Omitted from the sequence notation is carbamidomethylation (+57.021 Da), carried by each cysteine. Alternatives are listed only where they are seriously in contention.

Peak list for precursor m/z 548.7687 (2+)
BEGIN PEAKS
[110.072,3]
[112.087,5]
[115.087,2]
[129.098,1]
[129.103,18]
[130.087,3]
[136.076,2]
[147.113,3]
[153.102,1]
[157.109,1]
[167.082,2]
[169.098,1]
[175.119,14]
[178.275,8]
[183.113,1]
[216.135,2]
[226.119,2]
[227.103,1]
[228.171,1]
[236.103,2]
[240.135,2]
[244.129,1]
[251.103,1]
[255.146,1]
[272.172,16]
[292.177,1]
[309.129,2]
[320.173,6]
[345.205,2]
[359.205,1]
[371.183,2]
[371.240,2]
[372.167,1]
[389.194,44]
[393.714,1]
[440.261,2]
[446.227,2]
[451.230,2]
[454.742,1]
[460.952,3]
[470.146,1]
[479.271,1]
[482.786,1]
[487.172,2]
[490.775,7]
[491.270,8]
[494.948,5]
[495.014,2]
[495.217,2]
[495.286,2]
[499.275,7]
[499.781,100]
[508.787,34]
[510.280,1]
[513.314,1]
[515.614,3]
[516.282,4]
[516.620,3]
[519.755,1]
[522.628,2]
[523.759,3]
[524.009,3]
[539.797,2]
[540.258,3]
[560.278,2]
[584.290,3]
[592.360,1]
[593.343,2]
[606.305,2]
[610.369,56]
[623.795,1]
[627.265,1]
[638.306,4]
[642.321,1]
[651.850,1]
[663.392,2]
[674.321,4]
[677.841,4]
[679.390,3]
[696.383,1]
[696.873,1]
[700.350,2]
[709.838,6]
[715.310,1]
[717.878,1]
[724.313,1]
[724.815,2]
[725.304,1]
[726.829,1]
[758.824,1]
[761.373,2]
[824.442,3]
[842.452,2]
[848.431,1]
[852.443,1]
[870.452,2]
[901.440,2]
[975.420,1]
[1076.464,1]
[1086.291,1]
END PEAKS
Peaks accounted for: no ion series assigned
Sequences that fit: unidentified

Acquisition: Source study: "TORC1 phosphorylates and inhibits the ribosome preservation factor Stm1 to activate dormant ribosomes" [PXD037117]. Species listed for the study: Saccharomyces cerevisiae and Homo sapiens. Experimental condition: extract: phosphopeptides (Fe(III)-IMAC enrichment). Measured on Orbitrap Fusion Lumos.